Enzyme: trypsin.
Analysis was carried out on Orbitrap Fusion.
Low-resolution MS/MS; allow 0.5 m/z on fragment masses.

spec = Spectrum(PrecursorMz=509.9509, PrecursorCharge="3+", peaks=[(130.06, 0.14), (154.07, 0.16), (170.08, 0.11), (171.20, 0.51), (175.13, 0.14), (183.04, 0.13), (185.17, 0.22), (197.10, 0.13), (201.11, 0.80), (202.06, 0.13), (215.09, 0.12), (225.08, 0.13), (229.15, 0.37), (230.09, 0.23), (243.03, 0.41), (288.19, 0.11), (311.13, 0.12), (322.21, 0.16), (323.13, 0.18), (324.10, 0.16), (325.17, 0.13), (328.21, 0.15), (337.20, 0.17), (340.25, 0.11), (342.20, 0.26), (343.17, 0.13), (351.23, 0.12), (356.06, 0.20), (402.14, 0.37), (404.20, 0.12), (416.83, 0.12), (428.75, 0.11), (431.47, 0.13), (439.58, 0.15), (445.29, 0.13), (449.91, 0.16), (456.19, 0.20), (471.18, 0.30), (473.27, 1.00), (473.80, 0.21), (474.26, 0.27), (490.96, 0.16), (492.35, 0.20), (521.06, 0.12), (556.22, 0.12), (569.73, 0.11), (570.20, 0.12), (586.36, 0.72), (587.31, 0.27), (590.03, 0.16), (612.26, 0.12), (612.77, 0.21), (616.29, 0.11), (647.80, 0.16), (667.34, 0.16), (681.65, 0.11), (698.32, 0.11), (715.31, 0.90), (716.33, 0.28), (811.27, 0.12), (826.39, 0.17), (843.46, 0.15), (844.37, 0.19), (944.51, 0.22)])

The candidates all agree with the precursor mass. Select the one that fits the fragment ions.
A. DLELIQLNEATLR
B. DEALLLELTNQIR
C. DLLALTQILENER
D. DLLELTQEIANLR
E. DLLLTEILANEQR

Candidate D. Counting the matched b and y ions gives 5 for A, 3 for B, 3 for C, 12 for D and 5 for E.

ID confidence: very strong, 99%
Peak labels: 175.13: y1; 288.19: y2; 402.14: y3; 473.27: y4; 586.36: y5; 715.31: y6; 843.46: y7; 944.51: y8; 229.15: b2; 342.20: b3; 471.18: b4; 667.34: b6-H2O; 201.11: a2; 587.31: y5 13C; 716.33: y6 13C